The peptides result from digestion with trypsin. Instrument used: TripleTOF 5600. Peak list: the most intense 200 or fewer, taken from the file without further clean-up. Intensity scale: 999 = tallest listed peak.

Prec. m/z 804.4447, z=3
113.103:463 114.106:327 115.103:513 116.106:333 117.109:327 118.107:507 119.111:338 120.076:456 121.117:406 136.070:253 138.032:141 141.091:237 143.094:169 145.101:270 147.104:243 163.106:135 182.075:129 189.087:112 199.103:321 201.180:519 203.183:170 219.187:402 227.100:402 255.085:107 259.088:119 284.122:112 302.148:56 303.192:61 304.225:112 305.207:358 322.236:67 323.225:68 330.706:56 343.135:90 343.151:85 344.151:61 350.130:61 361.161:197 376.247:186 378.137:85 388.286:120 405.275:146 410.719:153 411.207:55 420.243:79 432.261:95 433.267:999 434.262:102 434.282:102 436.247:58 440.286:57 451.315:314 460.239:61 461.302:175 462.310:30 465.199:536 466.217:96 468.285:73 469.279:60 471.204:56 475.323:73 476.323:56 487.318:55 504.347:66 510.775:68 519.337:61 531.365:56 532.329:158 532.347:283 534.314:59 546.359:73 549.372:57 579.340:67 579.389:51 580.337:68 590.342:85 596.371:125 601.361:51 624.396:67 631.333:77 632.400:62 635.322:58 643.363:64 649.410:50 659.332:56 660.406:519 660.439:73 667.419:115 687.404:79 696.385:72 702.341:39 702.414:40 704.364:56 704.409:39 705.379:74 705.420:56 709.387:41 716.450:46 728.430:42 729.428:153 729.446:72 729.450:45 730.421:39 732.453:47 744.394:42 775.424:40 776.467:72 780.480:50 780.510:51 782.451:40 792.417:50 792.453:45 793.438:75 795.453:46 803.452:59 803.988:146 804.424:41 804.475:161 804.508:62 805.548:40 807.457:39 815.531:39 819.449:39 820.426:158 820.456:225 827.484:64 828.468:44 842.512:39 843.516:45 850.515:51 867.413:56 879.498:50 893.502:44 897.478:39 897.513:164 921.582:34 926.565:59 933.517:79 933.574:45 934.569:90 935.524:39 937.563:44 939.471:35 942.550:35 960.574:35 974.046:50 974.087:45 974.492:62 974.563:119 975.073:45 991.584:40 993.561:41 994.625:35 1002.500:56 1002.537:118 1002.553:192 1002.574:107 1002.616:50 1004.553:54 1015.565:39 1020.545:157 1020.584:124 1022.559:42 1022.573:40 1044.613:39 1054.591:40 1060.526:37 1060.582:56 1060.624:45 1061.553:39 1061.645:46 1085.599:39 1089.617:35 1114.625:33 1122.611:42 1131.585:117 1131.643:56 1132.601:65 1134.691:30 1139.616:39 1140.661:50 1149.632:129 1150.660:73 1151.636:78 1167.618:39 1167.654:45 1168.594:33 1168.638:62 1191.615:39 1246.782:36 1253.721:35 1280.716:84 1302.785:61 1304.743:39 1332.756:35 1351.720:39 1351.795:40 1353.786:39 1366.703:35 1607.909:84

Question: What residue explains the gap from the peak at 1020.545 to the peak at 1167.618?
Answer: Observed 147.073, residue mass 147.068, matched to phenylalanine (F).

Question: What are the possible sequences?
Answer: [iTRAQ8plex]-QVQC[Carbamidomethyl]ISFIAYK[iTRAQ8plex]PEGY, 99%

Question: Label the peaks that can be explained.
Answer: y4 (465.199) | y5 (897.513) | y6 (1060.582) | y7 (1131.585) | y9^2+ (696.385) | b1 (433.267) | b2 (532.347) | b3 (660.406) | b4 (820.426) | b5 (933.517) | b6 (1020.545) | b7 (1167.618) | b8 (1280.716) | b9 (1351.720) | b11^2+ (974.046) | b12^2+ (1022.573) | y3-H2O (350.130) | y5-H2O (879.498) | b3-NH3 (643.363) | b6-H2O (1002.537) | b7-H2O (1149.632) | a1 (405.275) | a2 (504.347) | a3 (632.400) | reporter (113.103) | reporter (114.106) | reporter (115.103) | reporter (116.106) | reporter (117.109) | reporter (118.107) | reporter (119.111) | reporter (121.117)

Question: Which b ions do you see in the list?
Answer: b1, b2, b3, b4, b5, b6, b7, b8, b9, b11 and b12.